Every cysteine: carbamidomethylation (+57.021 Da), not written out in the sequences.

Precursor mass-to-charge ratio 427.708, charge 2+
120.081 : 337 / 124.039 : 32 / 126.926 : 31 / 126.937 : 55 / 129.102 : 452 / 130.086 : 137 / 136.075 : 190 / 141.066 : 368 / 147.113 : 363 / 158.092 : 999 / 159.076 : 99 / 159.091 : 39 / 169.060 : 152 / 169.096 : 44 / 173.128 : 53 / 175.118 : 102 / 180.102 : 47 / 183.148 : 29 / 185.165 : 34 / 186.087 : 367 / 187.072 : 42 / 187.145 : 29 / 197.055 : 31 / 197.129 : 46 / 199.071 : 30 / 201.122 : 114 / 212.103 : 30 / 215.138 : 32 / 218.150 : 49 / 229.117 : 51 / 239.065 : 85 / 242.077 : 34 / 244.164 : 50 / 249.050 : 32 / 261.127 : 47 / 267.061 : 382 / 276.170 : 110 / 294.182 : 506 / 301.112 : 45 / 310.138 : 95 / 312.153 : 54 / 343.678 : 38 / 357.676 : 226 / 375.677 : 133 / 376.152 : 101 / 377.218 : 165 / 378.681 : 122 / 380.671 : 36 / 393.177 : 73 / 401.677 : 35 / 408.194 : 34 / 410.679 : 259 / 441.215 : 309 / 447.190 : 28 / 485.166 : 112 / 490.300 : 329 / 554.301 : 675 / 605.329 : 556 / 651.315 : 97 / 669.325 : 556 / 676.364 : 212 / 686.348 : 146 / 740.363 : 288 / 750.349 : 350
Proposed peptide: NADLM(+15.99)FK (0.99)
Chemical formula: C37H59N9O12S | Calculated mass: 853.4004 Da | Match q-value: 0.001 | Measured neutral mass: 853.401 Da
Annotation: 120.081 [imm(F)] | 129.102 [y1-H2O] | 130.086 [y1-NH3] | 147.113 [y1] | 158.092 [a2] | 159.076 [internal-AD-CO] | 169.060 [b2-NH3] | 186.087 [b2] | 187.072 [internal-AD] | 201.122 [internal-DL-CO] | 229.117 [internal-DL] | 261.127 [internal-LM(+15.99)] | 276.170 [y2-H2O] | 294.182 [y2] | 301.112 [b3] | 376.152 [internal-DLM(+15.99)] | 377.218 [y3-CH4SO] | 408.194 [internal-LM(+15.99)F] | 441.215 [y3] | 447.190 [internal-ADLM(+15.99)] | 490.300 [y4-CH4SO] | 554.301 [y4] | 605.329 [y5-CH4SO] | 651.315 [y5-H2O] | 669.325 [y5] | 676.364 [y6-CH4SO] | 740.363 [y6]

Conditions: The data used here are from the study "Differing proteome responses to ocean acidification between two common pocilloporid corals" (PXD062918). Organism of origin: Stylophora pistillata. Recorded for this sample: material: whole body tissue; treatment: seawater pCO2 ~940 ppm; time: 62 days; medium: seawater at 28 C; method: Q Exactive HF, label-free. Digestion enzyme: trypsin. The fragmentation method was HCD.